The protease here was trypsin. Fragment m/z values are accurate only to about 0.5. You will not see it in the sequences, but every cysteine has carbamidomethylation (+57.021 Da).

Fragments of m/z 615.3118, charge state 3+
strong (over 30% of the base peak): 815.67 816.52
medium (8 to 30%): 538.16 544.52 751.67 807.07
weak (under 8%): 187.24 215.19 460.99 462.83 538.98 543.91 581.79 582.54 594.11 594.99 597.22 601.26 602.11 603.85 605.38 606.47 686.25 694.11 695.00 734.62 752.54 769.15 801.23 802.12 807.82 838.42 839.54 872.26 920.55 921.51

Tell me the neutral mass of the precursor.
Applying (m/z − 1.00728) × 3 yields 1842.914 Da.

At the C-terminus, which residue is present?
Lysine [K].

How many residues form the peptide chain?
The peptide is 15 residues long.

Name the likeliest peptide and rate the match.
TLQDFYRPYNQALSK
Confidence: firm

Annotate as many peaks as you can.
187.24	a2
215.19	b2
581.79	y14^3
694.11	y11^2
751.67	y12^2
815.67	y13^2
920.55	y8
921.51	y8 M+1

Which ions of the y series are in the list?
y8, y11, y12, y13 and y14.

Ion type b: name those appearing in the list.
b2.

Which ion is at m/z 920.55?
m/z 920.55 = y8; the last 8 residues (PYNQALSK), charge 1+.